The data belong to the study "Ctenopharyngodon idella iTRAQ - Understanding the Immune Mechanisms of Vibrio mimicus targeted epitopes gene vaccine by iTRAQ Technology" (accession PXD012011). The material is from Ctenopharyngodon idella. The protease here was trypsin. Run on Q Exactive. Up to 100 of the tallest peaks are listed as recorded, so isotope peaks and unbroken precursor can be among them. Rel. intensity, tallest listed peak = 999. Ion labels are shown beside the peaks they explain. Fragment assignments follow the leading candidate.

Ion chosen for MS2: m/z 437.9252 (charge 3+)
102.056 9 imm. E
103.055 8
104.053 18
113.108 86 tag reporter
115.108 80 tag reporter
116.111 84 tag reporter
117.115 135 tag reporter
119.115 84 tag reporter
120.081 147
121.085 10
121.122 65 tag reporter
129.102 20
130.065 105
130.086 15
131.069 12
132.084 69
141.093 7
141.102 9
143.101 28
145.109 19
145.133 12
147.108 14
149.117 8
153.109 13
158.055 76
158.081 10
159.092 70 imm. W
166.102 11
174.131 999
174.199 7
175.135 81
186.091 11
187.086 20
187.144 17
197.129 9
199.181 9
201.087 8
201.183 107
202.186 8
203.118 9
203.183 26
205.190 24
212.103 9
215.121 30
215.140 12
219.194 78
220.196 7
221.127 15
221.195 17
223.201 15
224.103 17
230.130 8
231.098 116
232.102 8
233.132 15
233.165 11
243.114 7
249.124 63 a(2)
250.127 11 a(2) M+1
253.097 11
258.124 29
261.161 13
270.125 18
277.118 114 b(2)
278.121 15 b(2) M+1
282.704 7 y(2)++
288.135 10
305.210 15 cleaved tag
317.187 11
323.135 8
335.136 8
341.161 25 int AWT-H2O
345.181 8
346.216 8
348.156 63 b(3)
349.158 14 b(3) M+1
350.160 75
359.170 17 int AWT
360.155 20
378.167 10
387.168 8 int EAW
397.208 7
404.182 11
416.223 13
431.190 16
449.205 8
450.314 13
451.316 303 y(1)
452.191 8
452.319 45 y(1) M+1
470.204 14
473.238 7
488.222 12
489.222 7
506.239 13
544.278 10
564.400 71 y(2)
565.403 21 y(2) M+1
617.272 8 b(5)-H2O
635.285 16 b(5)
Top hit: FEAWTLIK[iTRAQ8plex]
Estimated confidence: 98%
Formula: C57[13C]7H98N13[15N]O15
Error: -0.3 ppm
Intensity explained: 35%
Protein: Pro-interleukin-16 (A0A977R5J4)
Position in protein: 883-890
Precursor neutral mass: 1310.754 Da
Stretches of unproven order: F1-E2, W4-T5